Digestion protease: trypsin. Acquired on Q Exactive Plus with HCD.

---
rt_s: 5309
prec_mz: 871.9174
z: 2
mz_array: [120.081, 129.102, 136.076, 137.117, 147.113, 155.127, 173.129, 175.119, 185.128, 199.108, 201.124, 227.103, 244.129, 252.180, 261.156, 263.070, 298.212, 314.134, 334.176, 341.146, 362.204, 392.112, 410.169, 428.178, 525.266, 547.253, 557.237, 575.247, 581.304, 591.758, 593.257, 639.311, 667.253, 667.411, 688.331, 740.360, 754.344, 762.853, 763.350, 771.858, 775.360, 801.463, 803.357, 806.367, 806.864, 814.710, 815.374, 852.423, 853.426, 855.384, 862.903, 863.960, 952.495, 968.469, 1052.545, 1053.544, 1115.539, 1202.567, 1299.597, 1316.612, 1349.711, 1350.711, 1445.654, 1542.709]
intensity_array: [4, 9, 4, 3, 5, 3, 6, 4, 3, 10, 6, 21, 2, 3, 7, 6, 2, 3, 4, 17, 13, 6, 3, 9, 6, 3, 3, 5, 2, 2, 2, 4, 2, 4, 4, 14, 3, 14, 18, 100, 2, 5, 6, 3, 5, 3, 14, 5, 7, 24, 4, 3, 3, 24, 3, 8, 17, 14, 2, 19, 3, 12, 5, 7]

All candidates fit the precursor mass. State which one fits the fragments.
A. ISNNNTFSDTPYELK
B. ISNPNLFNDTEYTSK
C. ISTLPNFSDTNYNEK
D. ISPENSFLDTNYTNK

D, i.e. ISPENSFLDTNYTNK. The b and y ion matches total 5 for A, 5 for B, 5 for C and 17 for D.

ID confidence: 0.99
Peak identities:
120.081  Imm-F
129.102  y(1)-H2O
136.076  Imm-Y
147.113  y(1)
173.129  a(2)
199.108  internal-PE-CO
201.124  b(2)
227.103  internal-PE
244.129  y(2)-NH3
261.156  y(2)
314.134  internal-SPE
341.146  internal-PEN
362.204  y(3)
428.178  internal-SPEN
525.266  y(4)
575.247  internal-PENSF
639.311  y(5)
688.331  internal-PENSFL
740.360  y(6)
762.853  y(13)-H2O²⁺
763.350  y(13)-NH3²⁺
771.858  y(13)²⁺
775.360  b(7)
806.367  y(14)-H2O²⁺
806.864  y(14)-NH3²⁺
815.374  y(14)²⁺
855.384  y(7)
862.903  parent-H2O²⁺
968.469  y(8)
1115.539  y(9)
1202.567  y(10)
1299.597  y(11)-NH3
1316.612  y(11)
1445.654  y(12)
1542.709  y(13)